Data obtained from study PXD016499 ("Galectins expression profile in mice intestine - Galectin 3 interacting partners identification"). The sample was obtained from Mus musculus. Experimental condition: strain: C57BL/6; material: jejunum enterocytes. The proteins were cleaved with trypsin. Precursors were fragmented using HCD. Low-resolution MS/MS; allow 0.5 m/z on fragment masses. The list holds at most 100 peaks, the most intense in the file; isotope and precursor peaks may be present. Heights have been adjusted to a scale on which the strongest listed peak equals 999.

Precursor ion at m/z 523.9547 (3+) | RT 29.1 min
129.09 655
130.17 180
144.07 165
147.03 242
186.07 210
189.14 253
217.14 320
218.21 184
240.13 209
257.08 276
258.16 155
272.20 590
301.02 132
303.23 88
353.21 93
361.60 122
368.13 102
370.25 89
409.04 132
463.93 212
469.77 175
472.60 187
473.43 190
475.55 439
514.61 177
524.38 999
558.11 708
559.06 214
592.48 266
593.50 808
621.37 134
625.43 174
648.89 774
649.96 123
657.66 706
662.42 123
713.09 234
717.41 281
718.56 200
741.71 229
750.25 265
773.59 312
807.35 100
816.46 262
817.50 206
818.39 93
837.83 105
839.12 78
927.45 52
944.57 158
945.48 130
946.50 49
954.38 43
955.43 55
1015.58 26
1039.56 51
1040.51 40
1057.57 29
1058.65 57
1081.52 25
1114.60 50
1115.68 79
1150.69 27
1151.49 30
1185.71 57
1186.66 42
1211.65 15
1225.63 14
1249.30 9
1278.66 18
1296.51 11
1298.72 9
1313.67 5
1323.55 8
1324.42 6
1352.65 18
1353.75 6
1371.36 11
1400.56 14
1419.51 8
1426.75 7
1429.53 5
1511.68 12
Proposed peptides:
1) AGQQAGLQVWRVEK, secure
Modifications: none
Formula: C69H112N22O20
Calculated mass: 1568.8423 Da
Precursor mass error: -0.0 ppm
Share of listed intensity explained: 40%
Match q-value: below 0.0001
Residues whose order the peaks leave open: R11-E13
Interpreted peaks: 593.50 y10^2+, 558.11 y9^2+, 657.66 y11^2+, 129.09 b2, 717.41 y5, 257.08 b3, 750.25 y13^2+, 816.46 y6, 147.03 y1, 463.93 y7-18^2+, 240.13 b3-17, 472.60 y7^2+, 944.57 y7, 409.04 y6^2+, 368.13 b4-17, 353.21 y8^3+, 1185.71 y10, 927.45 y7-17, 1039.56 b10, 1114.60 y9, 1186.66 y10 isotope, 1040.51 b10 isotope, 1057.57 y8, 1313.67 y11